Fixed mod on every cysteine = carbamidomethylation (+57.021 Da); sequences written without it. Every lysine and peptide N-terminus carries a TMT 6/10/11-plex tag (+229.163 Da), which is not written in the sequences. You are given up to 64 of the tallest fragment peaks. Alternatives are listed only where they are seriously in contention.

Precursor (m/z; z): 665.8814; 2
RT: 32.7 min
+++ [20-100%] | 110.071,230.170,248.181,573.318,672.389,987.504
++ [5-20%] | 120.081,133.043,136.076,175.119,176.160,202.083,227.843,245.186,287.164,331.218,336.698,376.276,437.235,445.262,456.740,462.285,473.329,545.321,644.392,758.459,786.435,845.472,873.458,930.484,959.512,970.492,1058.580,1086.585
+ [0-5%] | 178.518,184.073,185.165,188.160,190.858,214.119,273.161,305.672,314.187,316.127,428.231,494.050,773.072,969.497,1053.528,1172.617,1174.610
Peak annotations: y2 = 245.186, y6 = 545.321, b1 = 331.218, b2 = 445.262, b3 = 573.318, b4 = 672.389, b5 = 786.435, b6 = 873.458, b7 = 930.484, b8 = 987.504, b9 = 1086.585, b2-NH3 = 428.231, b8-H2O = 969.497, b8-NH3 = 970.492, a4 = 644.392, a6 = 845.472, a8 = 959.512, a9 = 1058.580, NS-H2O internal = 184.073, NS internal = 202.083, VN internal = 214.119, NSGG internal = 316.127, tag ion = 230.170
Best match: TNQVNSGGVLL (0.99)
Matched intensity: 67%
Cleavages seen: 9 of 10
Observed mass: 1329.748 Da
Residues the ladder does not order: none

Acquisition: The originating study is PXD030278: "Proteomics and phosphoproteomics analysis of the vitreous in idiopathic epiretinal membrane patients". Taxonomy: Homo sapiens. Recorded for this sample: material: vitreous humor. Proteolysis: trypsin. The mass spectrometer used was Orbitrap Exploris 480, with HCD as the fragmentation method.